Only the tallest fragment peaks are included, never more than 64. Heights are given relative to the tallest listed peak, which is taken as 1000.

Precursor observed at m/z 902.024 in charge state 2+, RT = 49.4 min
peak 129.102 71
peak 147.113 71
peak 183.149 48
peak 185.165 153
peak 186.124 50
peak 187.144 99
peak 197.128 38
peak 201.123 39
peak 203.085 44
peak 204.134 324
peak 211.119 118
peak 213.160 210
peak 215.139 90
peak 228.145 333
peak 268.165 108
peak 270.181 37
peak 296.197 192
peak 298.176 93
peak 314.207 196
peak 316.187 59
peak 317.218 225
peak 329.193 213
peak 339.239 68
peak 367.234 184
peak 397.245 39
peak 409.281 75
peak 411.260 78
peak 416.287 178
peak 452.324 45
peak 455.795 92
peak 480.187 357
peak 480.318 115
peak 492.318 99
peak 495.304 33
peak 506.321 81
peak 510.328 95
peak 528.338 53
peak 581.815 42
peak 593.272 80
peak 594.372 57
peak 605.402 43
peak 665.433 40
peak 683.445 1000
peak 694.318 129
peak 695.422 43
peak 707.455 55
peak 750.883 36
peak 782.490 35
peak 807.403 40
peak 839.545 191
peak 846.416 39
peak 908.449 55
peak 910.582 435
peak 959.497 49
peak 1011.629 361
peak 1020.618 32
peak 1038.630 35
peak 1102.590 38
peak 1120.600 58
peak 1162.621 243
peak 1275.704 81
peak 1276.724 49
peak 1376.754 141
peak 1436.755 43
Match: LVTITIC[Trioxidation]TARPGIVIGK (fairly high, 90%)
Share of listed intensity explained: 82%; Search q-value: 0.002
Peak identities: [(683.445, "y7"), (910.582, "y9"), (1011.629, "y10"), (480.187, "int(C[Trioxidation]TAR)"), (228.145, "int(AR)"), (204.134, "y2"), (1162.621, "y11"), (317.218, "y3"), (329.193, "int(TAR)"), (213.160, "b2"), (314.207, "b3"), (296.197, "b3-H2O"), (839.545, "y8"), (367.234, "int(PGIV)"), (416.287, "y4"), (185.165, "a2"), (1376.754, "y13"), (480.318, "int(PGIVI)"), (268.165, "int(PGI)"), (187.144, "int(TI-CO)"), (510.328, "b5-H2O"), (298.176, "int(TIT-H2O)"), (455.795, "y9²⁺"), (215.139, "int(TI)"), (1275.704, "y12"), (506.321, "y10²⁺"), (409.281, "b4-H2O"), (129.102, "y1-H2O"), (147.113, "y1"), (316.187, "int(TIT)"), (1120.600, "b10"), (528.338, "b5"), (186.124, "y2-H2O"), (581.815, "y11²⁺"), (201.123, "int(VT)"), (1102.590, "b10-H2O"), (197.128, "int(TI-H2O)"), (270.181, "int(GIV)")]

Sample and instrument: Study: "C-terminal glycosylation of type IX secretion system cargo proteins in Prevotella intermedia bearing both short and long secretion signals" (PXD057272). This one is from Prevotella intermedia ATCC 25611 = DSM 20706. Sample details: strain: ATCC 25611; medium: brain-heart infusion and tryptic soy broth with hemin, vitamin K and cysteine; time: 24 h growth. Protease: trypsin. Measurements were performed with Orbitrap Fusion Lumos as the instrument.